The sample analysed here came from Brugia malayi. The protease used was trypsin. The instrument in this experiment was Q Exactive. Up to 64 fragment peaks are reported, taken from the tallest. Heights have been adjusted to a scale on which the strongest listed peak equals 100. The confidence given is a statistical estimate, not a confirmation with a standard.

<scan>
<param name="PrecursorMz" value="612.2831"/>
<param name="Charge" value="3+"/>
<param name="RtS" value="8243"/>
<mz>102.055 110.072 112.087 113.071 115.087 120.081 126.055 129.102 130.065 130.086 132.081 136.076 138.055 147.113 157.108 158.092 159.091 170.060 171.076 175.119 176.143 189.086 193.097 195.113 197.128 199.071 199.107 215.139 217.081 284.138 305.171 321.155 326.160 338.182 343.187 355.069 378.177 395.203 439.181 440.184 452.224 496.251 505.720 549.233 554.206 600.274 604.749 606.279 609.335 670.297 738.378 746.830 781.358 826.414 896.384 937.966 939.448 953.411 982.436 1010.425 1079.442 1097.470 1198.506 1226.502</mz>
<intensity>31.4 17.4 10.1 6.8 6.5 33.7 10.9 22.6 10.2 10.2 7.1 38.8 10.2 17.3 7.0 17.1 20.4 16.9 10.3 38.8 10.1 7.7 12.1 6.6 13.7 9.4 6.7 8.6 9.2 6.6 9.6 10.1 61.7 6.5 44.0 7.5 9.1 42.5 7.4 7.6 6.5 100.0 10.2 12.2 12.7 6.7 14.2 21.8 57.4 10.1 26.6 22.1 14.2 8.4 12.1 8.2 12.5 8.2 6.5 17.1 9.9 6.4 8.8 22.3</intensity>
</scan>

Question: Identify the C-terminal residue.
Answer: Residue: arginine (R).

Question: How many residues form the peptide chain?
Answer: It has 16 residues.

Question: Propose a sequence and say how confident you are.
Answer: WRPPEDDGGSEITGYR (0.99)

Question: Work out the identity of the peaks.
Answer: 175.119 -> y1 +R | 338.182 -> y2 +Y | 395.203 -> y3 +G | 496.251 -> y4 +T | 609.335 -> y5 +I | 305.171 -> y5++ | 738.378 -> y6 +E | 939.448 -> y9 +GGS | 746.830 -> y14++ | 343.187 -> b2 +WR | 781.358 -> b6 | 896.384 -> b7 +D | 953.411 -> b8 +G | 1010.425 -> b9 +G | 505.720 -> b9++ | 1097.470 -> b10 +S | 549.233 -> b10++ | 1226.502 -> b11 +E | 670.297 -> b12++ +I | 157.108 -> y1-H2O | 158.092 -> y1-NH3 | 321.155 -> y2-NH3 | 378.177 -> y3-NH3 | 326.160 -> b2-NH3 | 440.184 -> b7-NH3++ | 1079.442 -> b10-H2O | 604.749 -> b11-H2O++ | 982.436 -> a9 | 1198.506 -> a11 | 606.279 -> p-H2O+++ | 189.086 -> internal-SE-CO | 195.113 -> internal-PP | 197.128 -> internal-IT-H2O | 199.071 -> internal-SE-H2O | 215.139 -> internal-IT | 217.081 -> internal-SE | 439.181 -> internal-PPED | 554.206 -> internal-PPEDD | 102.055 -> imm. E | 112.087 -> imm. R-NH3 | 136.076 -> imm. Y | 159.091 -> imm. W

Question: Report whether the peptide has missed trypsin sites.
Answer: No missed sites.

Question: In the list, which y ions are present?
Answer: y1, y2, y3, y4, y5, y6, y9 and y14.